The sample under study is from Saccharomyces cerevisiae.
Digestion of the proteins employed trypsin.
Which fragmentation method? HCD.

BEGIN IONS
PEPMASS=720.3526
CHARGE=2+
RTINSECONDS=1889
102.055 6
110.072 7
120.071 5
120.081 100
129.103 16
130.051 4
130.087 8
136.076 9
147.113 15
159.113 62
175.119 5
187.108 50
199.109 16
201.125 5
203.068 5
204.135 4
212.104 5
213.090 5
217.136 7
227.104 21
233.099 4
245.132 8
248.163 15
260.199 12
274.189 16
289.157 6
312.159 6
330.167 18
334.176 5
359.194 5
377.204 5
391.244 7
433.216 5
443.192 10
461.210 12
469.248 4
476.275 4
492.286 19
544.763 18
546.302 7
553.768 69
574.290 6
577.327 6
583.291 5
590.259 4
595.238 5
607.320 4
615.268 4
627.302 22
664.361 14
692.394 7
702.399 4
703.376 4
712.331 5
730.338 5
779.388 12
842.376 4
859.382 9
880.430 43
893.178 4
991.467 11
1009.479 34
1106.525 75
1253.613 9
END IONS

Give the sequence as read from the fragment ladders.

Precursor m/z 720.3526 at 2+ works out to 1438.691 Da neutral mass.

y ions read from the C-terminal end; the starting point is water plus a proton (19.018):
y1 147.113: +128.095 = K
y2 248.163: +101.050 = T
y3 377.204: +129.041 = E
y4 476.275: +99.071 = V
y5 577.327: +101.052 = T
y6 664.361: +87.034 = S
y7 779.388: +115.027 = D
y8 880.430: +101.042 = T
y9 1009.479: +129.049 = E
y10 1106.525: +97.046 = P
y11 1253.613: +147.088 = F
Step from the last y ion to MH+: 186.08 = a gap that may be W, or S + V (this step gives no order)

b series, N-terminal end first, starting from the mass of a proton (1.007):
b2 187.108: +186.101 = a gap that may be S + V (this step gives no order)
b3 334.176: +147.068 = F

What the steps support is [186.101 Da]FPETDSTVETK; they leave the rest open.

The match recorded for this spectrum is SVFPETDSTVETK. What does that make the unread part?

SV accounts for the 186.101 gap (calc. 186.100).
Calculated mass 1438.683 Da; observed 1438.691 Da.

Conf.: 0.99
Annotation:
102.055 imm E
120.081 imm F
129.103 y1-H2O
130.087 y1-NH3
147.113 y1
159.113 a2
187.108 b2
199.109 internal-PE-CO
201.125 internal-TV
203.068 internal-DS
217.136 internal-FP-CO
227.104 internal-PE
245.132 internal-FP
248.163 y2
312.159 internal-TVE-H2O
330.167 internal-TVE
334.176 b3
359.194 y3-H2O
377.204 y3
476.275 y4
544.763 y10-H2O++
553.768 y10++
577.327 y5
627.302 y11++
664.361 y6
779.388 y7
880.430 y8
991.467 y9-H2O
1009.479 y9
1106.525 y10
1253.613 y11